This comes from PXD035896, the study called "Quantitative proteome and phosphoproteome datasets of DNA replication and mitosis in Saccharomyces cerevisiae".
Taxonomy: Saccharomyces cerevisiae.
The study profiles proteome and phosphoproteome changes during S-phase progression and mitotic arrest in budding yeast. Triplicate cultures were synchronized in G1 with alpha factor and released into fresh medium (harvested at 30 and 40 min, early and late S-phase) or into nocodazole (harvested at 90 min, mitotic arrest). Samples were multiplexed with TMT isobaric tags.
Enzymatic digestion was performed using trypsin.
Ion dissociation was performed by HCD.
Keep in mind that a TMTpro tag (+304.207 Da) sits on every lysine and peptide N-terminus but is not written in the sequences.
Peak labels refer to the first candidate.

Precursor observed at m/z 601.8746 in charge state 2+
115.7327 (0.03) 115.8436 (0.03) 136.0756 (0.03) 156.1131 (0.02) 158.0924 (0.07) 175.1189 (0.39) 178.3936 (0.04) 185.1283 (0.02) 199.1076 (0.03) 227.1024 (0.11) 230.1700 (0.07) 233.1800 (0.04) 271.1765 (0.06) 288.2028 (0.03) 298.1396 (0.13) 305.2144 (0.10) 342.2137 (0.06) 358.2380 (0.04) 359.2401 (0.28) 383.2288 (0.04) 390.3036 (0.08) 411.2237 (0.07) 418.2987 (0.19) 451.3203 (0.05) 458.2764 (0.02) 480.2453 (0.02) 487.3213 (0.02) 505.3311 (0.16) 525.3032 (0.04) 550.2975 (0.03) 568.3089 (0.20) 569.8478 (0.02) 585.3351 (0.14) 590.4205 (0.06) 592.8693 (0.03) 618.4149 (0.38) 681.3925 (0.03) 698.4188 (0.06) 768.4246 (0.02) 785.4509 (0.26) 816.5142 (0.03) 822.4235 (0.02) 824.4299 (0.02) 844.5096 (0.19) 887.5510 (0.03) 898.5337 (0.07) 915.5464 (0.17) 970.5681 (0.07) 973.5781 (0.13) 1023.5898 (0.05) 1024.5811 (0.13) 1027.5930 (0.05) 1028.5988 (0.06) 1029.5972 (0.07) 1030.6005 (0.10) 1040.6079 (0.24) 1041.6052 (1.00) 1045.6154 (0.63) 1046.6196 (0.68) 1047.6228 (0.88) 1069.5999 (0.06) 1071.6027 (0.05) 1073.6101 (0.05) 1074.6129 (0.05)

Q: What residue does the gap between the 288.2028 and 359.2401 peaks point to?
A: The gap equals 71.0373 and corresponds to alanine (A), which has a residue mass of 71.0371.

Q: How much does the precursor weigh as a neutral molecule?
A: Computed: 1201.735 Da. Method: (m/z − 1.00728) × 2.

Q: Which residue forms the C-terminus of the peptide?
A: R (arginine).

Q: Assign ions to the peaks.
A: 175.1189 y1 +R, 288.2028 y2 +L, 359.2401 y3 +A, 585.3351 y5 +PE, 698.4188 y6 +L, 785.4509 y7 +S, 418.2987 b1 +I, 505.3311 b2 +S, 618.4149 b3 +L, 844.5096 b5 +PE, 915.5464 b6 +A, 158.0924 y1-NH3, 271.1765 y2-NH3, 342.2137 y3-NH3, 568.3089 y5-NH3, 681.3925 y6-NH3, 768.4246 y7-NH3, 487.3213 b2-H2O, 390.3036 a1, 590.4205 a3, 816.5142 a5, 887.5510 a6, 592.8693 prec-H2O++, 298.1396 int PEA, 411.2237 int LPEA, 305.2144 whole tag

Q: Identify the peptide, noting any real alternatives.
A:
1. ISLPEALR (prob. 0.99)

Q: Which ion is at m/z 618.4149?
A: The ion at m/z 618.4149 is b3, corresponding to the first 3 residues (ISL), charge 1+.

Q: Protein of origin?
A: F-actin capping regulator BSP1 (BSP1, Q06604), residues 479 to 486.

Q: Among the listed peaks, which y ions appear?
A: y1, y2, y3, y5, y6 and y7.